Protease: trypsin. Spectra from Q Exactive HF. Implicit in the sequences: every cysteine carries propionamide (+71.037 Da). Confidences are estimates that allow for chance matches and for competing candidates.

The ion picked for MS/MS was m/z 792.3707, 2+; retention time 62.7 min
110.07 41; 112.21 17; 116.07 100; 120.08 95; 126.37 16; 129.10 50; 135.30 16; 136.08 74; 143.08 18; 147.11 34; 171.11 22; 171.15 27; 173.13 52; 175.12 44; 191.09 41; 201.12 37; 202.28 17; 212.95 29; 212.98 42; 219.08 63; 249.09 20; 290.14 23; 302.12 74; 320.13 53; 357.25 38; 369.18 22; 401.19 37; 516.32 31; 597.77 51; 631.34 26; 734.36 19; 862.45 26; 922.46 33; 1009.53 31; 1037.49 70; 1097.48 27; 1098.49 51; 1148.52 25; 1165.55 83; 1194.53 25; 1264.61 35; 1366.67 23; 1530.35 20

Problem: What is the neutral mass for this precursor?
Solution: 1582.727 Da, the result of (m/z minus 1.00728) times 2.

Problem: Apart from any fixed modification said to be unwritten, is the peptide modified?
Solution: Negative.

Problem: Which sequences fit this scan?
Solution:
#1 SMTVQDYQDLIDR	99%

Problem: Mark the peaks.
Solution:
* 175.12 = y1
* 290.14 = y2
* 516.32 = y4
* 631.34 = y5
* 922.46 = y7
* 1037.49 = y8
* 1165.55 = y9
* 1264.61 = y10
* 219.08 = b2
* 320.13 = b3
* 1148.52 = y9-NH3
* 302.12 = b3-H2O
* 401.19 = b4-H2O
* 191.09 = a2
* 173.13 = internal TV-CO
* 201.12 = internal TV
* 136.08 = imm Y

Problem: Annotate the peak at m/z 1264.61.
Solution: The identity of the m/z 1264.61 peak is y10: the last 10 residues (VQDYQDLIDR), charge 1+.

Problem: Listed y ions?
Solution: y1, y2, y4, y5, y7, y8, y9 and y10.

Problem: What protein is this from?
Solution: Arginyl-tRNA--protein transferase 1 (ATE1, A0AAA9SIF0), residues 41 to 53.